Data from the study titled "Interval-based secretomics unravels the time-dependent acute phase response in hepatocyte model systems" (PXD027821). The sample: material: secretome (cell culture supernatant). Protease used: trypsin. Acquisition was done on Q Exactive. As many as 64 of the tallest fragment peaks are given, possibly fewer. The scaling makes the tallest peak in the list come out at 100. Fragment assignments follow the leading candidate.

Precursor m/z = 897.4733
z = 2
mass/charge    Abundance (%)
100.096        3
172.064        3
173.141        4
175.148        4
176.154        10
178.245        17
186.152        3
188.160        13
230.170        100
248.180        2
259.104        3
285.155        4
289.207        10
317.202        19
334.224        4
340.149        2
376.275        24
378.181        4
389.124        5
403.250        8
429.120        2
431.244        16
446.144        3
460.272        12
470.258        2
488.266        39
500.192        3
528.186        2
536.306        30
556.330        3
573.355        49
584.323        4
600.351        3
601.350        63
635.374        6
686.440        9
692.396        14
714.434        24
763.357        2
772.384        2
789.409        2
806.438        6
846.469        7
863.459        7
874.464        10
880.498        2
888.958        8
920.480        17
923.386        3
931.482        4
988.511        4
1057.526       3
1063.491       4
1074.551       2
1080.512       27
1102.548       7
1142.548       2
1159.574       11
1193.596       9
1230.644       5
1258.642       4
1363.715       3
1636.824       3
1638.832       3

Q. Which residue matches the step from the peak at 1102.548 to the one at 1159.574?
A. The observed gap, 57.026, agrees with the residue mass of glycine (G), 57.021.

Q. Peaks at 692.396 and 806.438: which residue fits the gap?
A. The distance between the peaks is 114.042, which fits the residue mass of asparagine (N), 114.043.

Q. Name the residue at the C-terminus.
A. Lysine (K)

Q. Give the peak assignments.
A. 376.275 y1 +K[TMT6plex]; 536.306 y2 +C[Carbamidomethyl]; 635.374 y3 +V; 692.396 y4 +G; 806.438 y5 +N; 863.459 y6 +G; 920.480 y7 +G; 1080.512 y8 +C[Carbamidomethyl]; 1193.596 y9 +I; 317.202 b1 +[TMT6plex]-S; 431.244 b2 +N; 488.266 b3 +G; 601.350 b4 +L; 714.434 b5 +I; 874.464 b6 +C[Carbamidomethyl]; 931.482 b7 +G; 988.511 b8 +G; 1102.548 b9 +N; 1159.574 b10 +G; 1258.642 b11 +V; 789.409 y5-NH3; 1063.491 y8-NH3; 470.258 b3-H2O; 584.323 b4-NH3; 1142.548 b10-NH3; 289.207 a1; 403.250 a2; 460.272 a3; 573.355 a4; 686.440 a5; 846.469 a6; 1074.551 a9; 1230.644 a11; 888.958 parent-NH3++; 285.155 internal NGL; 389.124 internal C[Carbamidomethyl]GGN; 230.170 intact tag

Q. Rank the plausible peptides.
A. [TMT6plex]-SNGLIC[Carbamidomethyl]GGNGVC[Carbamidomethyl]K[TMT6plex] (prob. 99%)

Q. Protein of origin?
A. Integrin beta-1 (ITGB1, P05556), residues 563 to 575.

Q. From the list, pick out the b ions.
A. b1, b2, b3, b4, b5, b6, b7, b8, b9, b10 and b11.